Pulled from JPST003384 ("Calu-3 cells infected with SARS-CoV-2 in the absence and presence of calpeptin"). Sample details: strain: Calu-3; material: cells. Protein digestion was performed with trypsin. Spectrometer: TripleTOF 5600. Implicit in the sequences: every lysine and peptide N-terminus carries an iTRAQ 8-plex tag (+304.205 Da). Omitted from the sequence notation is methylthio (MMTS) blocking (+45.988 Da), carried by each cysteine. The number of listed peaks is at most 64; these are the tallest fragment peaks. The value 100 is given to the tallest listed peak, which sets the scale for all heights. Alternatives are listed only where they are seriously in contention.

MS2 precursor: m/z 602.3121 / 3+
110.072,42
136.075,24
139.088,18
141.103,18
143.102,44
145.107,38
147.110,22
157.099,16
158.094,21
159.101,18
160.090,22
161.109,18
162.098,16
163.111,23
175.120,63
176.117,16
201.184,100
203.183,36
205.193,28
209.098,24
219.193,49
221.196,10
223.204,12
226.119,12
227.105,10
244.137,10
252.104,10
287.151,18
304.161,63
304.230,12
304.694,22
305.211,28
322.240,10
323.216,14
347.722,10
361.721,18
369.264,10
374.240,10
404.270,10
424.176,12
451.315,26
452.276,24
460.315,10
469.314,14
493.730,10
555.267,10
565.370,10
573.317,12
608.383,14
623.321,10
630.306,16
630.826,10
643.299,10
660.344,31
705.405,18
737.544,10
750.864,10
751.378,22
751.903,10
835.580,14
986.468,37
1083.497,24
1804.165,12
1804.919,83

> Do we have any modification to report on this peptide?
No modifications to list.

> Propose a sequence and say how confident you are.
1. FRNPPGGDNLEER | very strong

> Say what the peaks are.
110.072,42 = unknown
136.075,24 = unknown
139.088,18 = unknown
141.103,18 = unknown
143.102,44 = unknown
145.107,38 = unknown
147.110,22 = unknown
157.099,16 = unknown
158.094,21 = y1-NH3
159.101,18 = unknown
160.090,22 = unknown
161.109,18 = unknown
162.098,16 = unknown
163.111,23 = unknown
175.120,63 = y1
176.117,16 = unknown
201.184,100 = unknown
203.183,36 = unknown
205.193,28 = unknown
209.098,24 = unknown
219.193,49 = unknown
221.196,10 = unknown
223.204,12 = unknown
226.119,12 = unknown
227.105,10 = unknown
244.137,10 = unknown
252.104,10 = unknown
287.151,18 = unknown
304.161,63 = y2
304.230,12 = unknown
304.694,22 = b2 2+
305.211,28 = whole tag
322.240,10 = unknown
323.216,14 = unknown
347.722,10 = unknown
361.721,18 = b3 2+
369.264,10 = unknown
374.240,10 = unknown
404.270,10 = unknown
424.176,12 = unknown
451.315,26 = unknown
452.276,24 = b1
460.315,10 = unknown
469.314,14 = unknown
493.730,10 = y9 2+
555.267,10 = unknown
565.370,10 = unknown
573.317,12 = unknown
608.383,14 = b2
623.321,10 = unknown
630.306,16 = unknown
630.826,10 = unknown
643.299,10 = y5-NH3
660.344,31 = unknown
705.405,18 = b3-NH3
737.544,10 = unknown
750.864,10 = unknown
751.378,22 = b11 2+
751.903,10 = unknown
835.580,14 = unknown
986.468,37 = y9
1083.497,24 = y10
1804.165,12 = unknown
1804.919,83 = parent